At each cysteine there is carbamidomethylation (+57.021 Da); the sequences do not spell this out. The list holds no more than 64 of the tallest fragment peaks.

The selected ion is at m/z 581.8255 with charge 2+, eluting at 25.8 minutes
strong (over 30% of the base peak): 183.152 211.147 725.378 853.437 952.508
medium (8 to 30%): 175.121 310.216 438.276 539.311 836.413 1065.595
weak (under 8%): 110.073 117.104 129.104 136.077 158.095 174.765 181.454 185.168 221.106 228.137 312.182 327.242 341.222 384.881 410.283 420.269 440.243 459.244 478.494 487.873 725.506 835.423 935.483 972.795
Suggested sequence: PLVQGEVQHR 99%
Modified residues: none
Formula: C50H83N17O15
Calculated monoisotopic mass: 1161.6255 Da
Backbone bonds with an ion: 8 of 9
From protein: EKC/KEOPS complex subunit GON7 (GON7, Q9BXV9)
Protein's organism: Homo sapiens
Order taken from the database: G5-E6
Annotated peaks:
110.073  imm H
158.095  y1-NH3
175.121  y1
183.152  a2
211.147  b2
228.137  int(VQ)
310.216  b3
312.182  y2
341.222  int(LVQ)
410.283  a4
420.269  b4-H2O
438.276  b4
440.243  y3
539.311  y4
725.378  y6
835.423  y7-H2O
836.413  y7-NH3
853.437  y7
935.483  y8-NH3
952.508  y8
1065.595  y9

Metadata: The biological source of the sample is Homo sapiens. The fragments were produced by HCD.